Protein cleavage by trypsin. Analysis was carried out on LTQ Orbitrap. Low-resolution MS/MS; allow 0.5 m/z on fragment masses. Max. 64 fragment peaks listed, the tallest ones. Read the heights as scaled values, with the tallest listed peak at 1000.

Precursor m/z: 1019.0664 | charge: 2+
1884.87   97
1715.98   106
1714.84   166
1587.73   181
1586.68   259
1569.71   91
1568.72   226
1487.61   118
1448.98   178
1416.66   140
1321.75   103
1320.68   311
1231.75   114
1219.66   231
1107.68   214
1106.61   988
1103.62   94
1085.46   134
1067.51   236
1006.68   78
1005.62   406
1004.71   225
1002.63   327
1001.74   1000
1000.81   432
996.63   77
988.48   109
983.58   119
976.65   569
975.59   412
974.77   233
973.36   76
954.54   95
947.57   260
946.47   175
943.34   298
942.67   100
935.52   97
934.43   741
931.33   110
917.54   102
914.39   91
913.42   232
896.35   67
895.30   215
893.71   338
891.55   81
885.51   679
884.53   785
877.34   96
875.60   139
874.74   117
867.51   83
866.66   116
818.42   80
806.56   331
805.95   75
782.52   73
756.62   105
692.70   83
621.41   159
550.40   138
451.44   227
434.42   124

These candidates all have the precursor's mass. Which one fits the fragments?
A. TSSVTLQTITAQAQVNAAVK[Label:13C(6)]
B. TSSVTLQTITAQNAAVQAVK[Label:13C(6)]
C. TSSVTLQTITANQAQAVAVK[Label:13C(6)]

Answer: B

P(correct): 99%
Labelled peaks:
- y4+, 451.44
- y5+, 550.40
- y6+, 621.41
- y8+, 806.56
- b8+, 818.42
- b9-H2O+, 913.42
- y9-NH3+, 917.54
- b9+, 931.33
- y9+, 934.43
- y9+ iso1, 935.52
- y10-NH3+, 988.48
- y10+, 1005.62
- y10+ iso1, 1006.68
- b11-H2O+, 1085.46
- b11+, 1103.62
- y11+, 1106.61
- y11+ iso1, 1107.68
- y12+, 1219.66
- b12+, 1231.75
- y13+, 1320.68
- y13+ iso1, 1321.75
- b14+, 1416.66
- y14+, 1448.98
- b15+, 1487.61
- b16-H2O+, 1568.72
- b16-H2O+ iso1, 1569.71
- b16+, 1586.68
- b16+ iso1, 1587.73
- b17+, 1714.84
- b17+ iso1, 1715.98
- b19+, 1884.87